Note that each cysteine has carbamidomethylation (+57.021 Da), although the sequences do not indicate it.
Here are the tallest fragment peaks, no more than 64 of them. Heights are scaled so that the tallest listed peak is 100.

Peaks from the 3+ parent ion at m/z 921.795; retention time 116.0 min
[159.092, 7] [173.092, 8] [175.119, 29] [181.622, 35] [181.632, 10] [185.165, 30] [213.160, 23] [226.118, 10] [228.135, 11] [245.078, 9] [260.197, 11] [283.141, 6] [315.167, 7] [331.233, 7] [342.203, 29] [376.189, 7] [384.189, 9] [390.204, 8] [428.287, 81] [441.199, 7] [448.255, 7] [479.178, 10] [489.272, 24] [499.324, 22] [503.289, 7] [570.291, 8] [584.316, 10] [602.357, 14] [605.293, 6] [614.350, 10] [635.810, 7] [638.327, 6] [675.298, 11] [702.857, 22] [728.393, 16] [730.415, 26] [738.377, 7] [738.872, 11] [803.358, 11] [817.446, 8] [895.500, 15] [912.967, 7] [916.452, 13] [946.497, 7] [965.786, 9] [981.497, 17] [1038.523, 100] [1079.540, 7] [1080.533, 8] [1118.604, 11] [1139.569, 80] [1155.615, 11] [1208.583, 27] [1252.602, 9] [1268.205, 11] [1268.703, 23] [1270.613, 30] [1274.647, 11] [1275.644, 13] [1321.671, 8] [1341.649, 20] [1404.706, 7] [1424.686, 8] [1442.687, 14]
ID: IVEFLQSFDEITAMTGD(-18.01)GVNDAPALK, probability 0.85
Explained intensity: 66% | Cleavages seen: 20 of 25 | Precursor neutral mass: 2762.363 Da | Residues whose order the peaks leave open: I1-V2, F8-D9, D17-V19, L25-K26
Assigned peaks: 173.092 int(TA); 185.165 a2; 213.160 b2; 245.078 int(DE); 260.197 y2; 331.233 y3; 342.203 b3; 376.189 int(VEF); 390.204 int(EFL); 428.287 y4; 479.178 int(SFDE); 489.272 b4; 499.324 y5; 570.291 y12^2+; 602.357 b5; 614.350 y6; 635.810 y13^2+; 728.393 y7; 730.415 b6; 817.446 b7; 946.497 b8-18; 981.497 y10; 1038.523 y11; 1079.540 b9; 1139.569 y12; 1208.583 b10; 1252.602 y13-18; 1270.613 y13; 1321.671 b11; 1341.649 y14; 1404.706 b12-18; 1424.686 y15-18; 1442.687 y15

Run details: Sample from Cricetulus griseus. Experimental condition: strain: CHO-K1GS (non-antibody producing); material: cell pellet; medium: CD FortiCHO with 4 mM L-glutamine; treatment: cycloheximide before harvest; dose: 100 µg/ml for 5 min; time: 96 h (exponential phase). Protease: trypsin. MS instrument: Orbitrap Eclipse | fragmentation: HCD.